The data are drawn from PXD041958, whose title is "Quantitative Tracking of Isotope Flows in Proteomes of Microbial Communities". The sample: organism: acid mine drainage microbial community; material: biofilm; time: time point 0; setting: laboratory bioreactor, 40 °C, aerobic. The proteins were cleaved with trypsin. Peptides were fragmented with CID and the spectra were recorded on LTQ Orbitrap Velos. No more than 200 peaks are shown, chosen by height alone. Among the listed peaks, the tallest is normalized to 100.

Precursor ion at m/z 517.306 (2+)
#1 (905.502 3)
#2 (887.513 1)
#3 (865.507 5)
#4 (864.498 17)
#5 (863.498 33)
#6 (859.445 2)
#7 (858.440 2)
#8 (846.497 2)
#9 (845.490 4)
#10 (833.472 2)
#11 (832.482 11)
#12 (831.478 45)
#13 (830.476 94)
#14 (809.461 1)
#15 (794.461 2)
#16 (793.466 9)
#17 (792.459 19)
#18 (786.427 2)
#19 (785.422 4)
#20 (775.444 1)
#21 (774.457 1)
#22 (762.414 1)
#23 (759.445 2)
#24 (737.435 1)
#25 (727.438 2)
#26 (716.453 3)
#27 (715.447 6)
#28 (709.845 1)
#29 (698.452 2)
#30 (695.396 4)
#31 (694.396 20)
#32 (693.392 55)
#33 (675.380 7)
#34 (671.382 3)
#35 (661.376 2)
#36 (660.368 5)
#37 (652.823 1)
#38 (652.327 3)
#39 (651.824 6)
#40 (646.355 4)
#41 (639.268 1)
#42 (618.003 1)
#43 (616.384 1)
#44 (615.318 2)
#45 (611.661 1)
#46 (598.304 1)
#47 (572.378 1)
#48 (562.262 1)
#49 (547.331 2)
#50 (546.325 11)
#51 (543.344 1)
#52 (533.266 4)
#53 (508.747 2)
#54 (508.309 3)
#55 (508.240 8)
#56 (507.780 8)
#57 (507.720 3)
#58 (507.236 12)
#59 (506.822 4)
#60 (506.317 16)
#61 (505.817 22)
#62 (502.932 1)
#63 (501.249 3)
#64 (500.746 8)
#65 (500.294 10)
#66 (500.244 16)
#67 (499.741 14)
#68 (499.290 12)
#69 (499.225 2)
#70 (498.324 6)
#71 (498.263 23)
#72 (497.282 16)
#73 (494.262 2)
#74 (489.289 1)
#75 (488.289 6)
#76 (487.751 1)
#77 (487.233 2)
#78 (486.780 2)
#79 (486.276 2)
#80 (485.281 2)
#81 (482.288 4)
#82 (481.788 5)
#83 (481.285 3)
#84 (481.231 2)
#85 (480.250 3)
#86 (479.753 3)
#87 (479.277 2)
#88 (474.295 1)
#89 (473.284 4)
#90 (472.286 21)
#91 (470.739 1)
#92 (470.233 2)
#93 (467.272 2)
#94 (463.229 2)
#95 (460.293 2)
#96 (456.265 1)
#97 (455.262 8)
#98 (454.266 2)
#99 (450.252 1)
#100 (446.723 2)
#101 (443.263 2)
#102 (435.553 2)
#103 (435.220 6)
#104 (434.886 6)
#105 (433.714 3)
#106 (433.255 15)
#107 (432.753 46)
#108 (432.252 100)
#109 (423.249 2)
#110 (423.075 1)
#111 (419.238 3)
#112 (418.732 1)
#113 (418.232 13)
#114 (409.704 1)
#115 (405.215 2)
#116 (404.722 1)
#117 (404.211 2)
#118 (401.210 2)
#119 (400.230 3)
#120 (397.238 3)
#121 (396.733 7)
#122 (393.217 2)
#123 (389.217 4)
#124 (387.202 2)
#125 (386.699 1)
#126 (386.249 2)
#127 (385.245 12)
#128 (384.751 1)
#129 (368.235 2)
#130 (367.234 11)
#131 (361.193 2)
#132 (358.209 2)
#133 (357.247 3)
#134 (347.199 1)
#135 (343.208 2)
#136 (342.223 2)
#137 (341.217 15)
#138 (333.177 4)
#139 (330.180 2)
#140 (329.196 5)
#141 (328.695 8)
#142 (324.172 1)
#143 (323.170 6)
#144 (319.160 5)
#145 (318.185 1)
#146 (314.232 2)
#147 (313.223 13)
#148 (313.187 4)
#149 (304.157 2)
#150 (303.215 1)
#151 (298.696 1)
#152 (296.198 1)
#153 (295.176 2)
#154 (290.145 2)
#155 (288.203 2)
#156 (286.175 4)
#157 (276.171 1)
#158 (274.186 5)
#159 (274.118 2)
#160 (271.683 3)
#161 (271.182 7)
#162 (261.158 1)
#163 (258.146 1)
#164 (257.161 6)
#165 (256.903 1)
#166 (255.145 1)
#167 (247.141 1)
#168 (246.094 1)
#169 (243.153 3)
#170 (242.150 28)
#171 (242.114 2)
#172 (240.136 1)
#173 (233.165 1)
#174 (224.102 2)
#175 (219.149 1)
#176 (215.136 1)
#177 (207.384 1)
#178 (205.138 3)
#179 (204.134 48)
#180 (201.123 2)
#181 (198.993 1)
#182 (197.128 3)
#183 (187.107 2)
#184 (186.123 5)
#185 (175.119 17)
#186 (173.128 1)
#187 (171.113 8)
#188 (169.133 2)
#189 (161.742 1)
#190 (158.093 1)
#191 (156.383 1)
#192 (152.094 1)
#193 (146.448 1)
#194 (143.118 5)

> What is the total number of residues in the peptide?
Peptide length = 10 residues.

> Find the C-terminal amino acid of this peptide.
K (lysine).

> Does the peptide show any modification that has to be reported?
Modifications to report: none.

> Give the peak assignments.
{"204.13": "y2 +GK", "319.16": "y3 +D", "418.23": "y4 +V", "546.33": "y5 +K", "693.39": "y6 +F", "347.20": "y6^2", "792.46": "y7 +V", "396.73": "y7^2", "863.50": "y8 +A", "432.25": "y8^2", "481.79": "y9^2 +V", "171.11": "b2 +AV", "242.15": "b3 +A", "341.22": "b4 +V", "488.29": "b5 +F", "616.38": "b6 +K", "715.45": "b7 +V", "830.48": "b8 +D", "186.12": "y2-18", "187.11": "y2-17", "675.38": "y6-18", "774.46": "y7-18", "845.49": "y8-18", "423.25": "y8-18^2", "143.12": "a2", "313.22": "a4", "460.29": "a5", "276.17": "int(FK)", "205.14": "y2+i", "243.15": "b3+i", "342.22": "b4+i", "397.24": "y7^2+i", "419.24": "y4+i", "432.75": "y8^2+i", "433.26": "y8^2+2i", "482.29": "y9^2+i", "489.29": "b5+i", "547.33": "y5+i", "694.40": "y6+i", "695.40": "y6+2i", "716.45": "b7+i", "793.47": "y7+i", "831.48": "b8+i", "832.48": "b8+2i", "846.50": "y8-18+i", "864.50": "y8+i", "865.51": "y8+2i"}

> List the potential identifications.
AVAVFKVDGK
Confidence: 0.99
Other candidates: none close

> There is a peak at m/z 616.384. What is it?
The m/z 616.384 peak is b6, meaning the first 6 residues (AVAVFK), charge 1+.

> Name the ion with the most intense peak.
Identity of m/z 432.252: y8^2 - the last 8 residues (AVFKVDGK), charge 2+.